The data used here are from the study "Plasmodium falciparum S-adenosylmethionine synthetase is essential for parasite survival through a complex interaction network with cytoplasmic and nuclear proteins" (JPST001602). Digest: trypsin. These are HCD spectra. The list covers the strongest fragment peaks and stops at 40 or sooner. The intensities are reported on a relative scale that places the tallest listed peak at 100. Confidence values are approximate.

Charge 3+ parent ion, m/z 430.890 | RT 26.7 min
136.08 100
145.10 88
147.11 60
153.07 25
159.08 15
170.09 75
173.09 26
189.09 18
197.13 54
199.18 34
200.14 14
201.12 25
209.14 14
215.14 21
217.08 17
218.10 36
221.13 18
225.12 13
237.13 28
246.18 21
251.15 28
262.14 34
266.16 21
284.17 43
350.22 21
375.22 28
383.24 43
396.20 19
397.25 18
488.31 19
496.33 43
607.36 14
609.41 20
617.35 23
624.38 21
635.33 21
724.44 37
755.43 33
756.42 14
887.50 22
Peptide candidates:
#1 NMGTYDIIHVK, firm, 99%
Chemical formula: C57H91N15O17S
Measured neutral mass: 1289.648 Da
Peak labels: 136.08 (Imm-Y) | 147.11 (y1) | 218.10 (a2) | 246.18 (y2) | 350.22 (IHV internal) | 383.24 (y3) | 496.33 (y4) | 609.41 (y5) | 724.44 (y6) | 887.50 (y7)